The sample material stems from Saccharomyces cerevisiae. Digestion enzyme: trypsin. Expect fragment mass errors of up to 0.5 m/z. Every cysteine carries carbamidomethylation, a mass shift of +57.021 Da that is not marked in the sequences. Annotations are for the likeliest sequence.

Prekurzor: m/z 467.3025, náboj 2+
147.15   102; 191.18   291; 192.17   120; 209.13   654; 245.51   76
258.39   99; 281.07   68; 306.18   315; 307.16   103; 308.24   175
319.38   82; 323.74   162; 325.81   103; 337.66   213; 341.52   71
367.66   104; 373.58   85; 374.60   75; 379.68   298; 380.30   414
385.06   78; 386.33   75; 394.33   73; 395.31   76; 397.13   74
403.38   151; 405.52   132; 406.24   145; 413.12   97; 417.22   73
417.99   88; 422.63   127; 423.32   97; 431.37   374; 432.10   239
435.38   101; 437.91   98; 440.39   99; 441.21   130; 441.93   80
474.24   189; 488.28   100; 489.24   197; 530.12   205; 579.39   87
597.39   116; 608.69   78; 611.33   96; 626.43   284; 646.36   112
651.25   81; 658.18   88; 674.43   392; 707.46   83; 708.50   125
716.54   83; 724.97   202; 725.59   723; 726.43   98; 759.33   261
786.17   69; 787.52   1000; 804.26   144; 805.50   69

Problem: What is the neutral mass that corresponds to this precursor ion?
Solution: Applying (m/z − 1.00728) × 2 yields 932.590 Da.

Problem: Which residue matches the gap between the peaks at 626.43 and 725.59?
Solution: A difference of 99.16 is observed; it matches valine (V), residue mass 99.07.

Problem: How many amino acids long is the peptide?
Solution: The peptide is 8 residues long.

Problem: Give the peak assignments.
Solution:
y1+ 147.15
y5+ 626.43
y6+ 725.59
b2+ 209.13
b3+ 308.24
b6+ 674.43
b7+ 787.52
b7++ 394.33
y6-NH3+ 708.50
b2-H2O+ 191.18
y6+ M+1 726.43

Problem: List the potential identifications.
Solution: AHVRPIIK
Reliability: firm, 98%

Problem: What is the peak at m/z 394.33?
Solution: The ion b7++ accounts for m/z 394.33: the first 7 residues (AHVRPII), charge 2+.

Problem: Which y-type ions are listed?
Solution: y1, y5 and y6.

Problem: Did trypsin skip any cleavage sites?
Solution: Count: 0.

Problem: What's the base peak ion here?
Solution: The ion b7+ accounts for m/z 787.52: the first 7 residues (AHVRPII), charge 1+.